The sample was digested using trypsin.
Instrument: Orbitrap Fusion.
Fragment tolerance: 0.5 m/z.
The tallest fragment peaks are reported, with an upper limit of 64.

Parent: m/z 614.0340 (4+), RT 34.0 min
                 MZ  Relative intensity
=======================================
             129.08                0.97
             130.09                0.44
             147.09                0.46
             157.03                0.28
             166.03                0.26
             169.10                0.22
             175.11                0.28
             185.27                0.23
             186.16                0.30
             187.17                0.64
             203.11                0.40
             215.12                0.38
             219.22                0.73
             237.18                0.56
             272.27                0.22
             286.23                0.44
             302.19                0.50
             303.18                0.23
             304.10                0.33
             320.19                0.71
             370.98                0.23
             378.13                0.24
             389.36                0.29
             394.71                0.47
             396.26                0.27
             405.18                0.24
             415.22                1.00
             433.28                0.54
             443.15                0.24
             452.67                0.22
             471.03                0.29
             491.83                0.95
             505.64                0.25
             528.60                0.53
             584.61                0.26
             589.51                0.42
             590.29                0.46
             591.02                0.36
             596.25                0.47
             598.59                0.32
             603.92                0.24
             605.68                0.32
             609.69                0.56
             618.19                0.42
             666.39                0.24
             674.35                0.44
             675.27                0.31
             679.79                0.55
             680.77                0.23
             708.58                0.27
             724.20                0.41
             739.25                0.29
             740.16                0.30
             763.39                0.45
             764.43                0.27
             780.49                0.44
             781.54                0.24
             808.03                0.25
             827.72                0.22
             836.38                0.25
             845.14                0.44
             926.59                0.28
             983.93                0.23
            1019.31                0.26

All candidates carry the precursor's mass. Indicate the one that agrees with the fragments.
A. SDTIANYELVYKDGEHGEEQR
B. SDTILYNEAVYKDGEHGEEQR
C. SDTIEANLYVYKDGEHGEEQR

Final answer: A, SDTIANYELVYKDGEHGEEQR.

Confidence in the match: confident
Identified fragments:
y_1	175.11
y_5	618.19
y_6++	378.13
y_11++	674.35
y_12++	724.20
y_13++	780.49
y_14++	845.14
y_15++	926.59
y_16++	983.93
y_17++	1019.31
y_17+++	679.79
b_2	203.11
b_3	304.10
y_1-H2O	157.03
prec-H2O++++	609.69